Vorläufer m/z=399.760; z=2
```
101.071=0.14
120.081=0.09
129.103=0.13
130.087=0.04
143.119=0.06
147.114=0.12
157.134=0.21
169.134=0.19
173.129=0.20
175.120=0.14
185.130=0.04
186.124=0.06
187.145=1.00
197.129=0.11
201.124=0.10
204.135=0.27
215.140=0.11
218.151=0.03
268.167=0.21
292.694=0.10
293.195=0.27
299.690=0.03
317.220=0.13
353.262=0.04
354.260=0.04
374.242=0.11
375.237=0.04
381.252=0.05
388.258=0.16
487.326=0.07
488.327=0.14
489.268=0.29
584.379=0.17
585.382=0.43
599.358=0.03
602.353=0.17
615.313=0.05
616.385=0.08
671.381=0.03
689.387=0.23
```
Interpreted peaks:
  147.114 y1
  204.135 y2
  317.220 y3
  388.258 y4
  487.326 y5
  584.379 y6
  292.694 y6++
  215.140 b2
  129.103 y1-H2O
  130.087 y1-NH3
  186.124 y2-H2O
  197.129 b2-H2O
  187.145 a2
  268.167 internal PVA
  381.252 internal LPVA
Call: TLPVALGK
Confidence: firm, 99%
Competing matches: n/a
PTMs: none
Calculated mass: 797.5011 Da
Bond coverage: 6 of 7
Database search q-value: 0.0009
Source protein: Small ribosomal subunit protein mS29 (RSM23, Q01163)

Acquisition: The origin of the sample is Saccharomyces cerevisiae. The study screens AMPylated (and phosphorylated) proteins in yeast mitochondria from wild-type cells and cells lacking the SelO-family AMPylase Fmp40. Percoll-purified mitochondria from both strains were analysed label-free, alongside Trx3-myc pull-downs from both backgrounds. A role for Atp16 serine 29 modification in ATP synthase coupling was then tested with point mutants. Sample details: material: mitochondria; genotype: fmp40 deletion; method: Orbitrap Exploris 480, DDA positive mode. Protease used: trypsin. For these spectra the fragmentation method was HCD.